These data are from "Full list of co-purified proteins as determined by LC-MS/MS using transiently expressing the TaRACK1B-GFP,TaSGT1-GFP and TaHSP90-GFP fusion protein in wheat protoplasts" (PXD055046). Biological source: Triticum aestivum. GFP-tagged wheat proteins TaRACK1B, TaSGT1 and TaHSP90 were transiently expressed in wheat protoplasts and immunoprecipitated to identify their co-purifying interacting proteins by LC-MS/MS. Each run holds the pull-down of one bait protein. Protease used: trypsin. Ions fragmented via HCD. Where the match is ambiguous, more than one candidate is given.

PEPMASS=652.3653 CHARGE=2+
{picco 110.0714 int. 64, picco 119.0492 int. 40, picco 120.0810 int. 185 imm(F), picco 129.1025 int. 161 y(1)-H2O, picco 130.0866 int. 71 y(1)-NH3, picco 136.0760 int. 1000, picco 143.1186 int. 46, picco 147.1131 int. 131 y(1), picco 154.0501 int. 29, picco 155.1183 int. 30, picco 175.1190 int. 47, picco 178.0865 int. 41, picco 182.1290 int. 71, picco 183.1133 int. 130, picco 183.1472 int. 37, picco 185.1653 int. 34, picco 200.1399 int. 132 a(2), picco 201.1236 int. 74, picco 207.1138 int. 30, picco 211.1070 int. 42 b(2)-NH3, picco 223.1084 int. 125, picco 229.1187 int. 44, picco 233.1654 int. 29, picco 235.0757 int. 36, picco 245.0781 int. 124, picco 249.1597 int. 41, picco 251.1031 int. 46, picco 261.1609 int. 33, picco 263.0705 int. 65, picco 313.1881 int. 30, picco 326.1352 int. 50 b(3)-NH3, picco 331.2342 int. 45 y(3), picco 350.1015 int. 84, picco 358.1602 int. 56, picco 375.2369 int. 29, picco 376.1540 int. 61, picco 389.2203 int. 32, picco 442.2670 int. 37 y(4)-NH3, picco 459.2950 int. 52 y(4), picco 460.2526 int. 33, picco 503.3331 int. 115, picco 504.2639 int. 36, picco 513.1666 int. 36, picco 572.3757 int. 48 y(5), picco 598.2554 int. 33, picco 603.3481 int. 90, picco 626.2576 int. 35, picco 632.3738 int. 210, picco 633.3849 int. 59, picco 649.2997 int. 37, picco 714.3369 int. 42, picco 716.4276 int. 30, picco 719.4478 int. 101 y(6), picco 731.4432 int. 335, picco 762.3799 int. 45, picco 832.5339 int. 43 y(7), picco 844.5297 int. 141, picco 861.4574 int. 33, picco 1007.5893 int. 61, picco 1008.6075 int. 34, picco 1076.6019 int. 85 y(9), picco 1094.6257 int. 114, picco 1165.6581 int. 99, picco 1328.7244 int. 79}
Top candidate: QVDEIFIQAIK (0.99)
Theoretical neutral mass: 1302.7184 Da
Precursor mass error: -1.8 ppm
Share of listed intensity explained: 22%
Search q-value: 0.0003
Observed mass: 1302.716 Da
Residues whose order the peaks leave open: Q1-V2, D3-E4, A9-I10
Likely co-fragmented peptide: YSM(ox)DLYASYIVESLRK [z=3] - b(2) 251.1031, y(4) 503.3331, b(4) 513.1666, y(5) 632.3738, y(6) 731.4432, y(7) 844.5297, y(8) 1007.5893, y(9) 1094.6257, y(10) 1165.6581, y(11) 1328.7244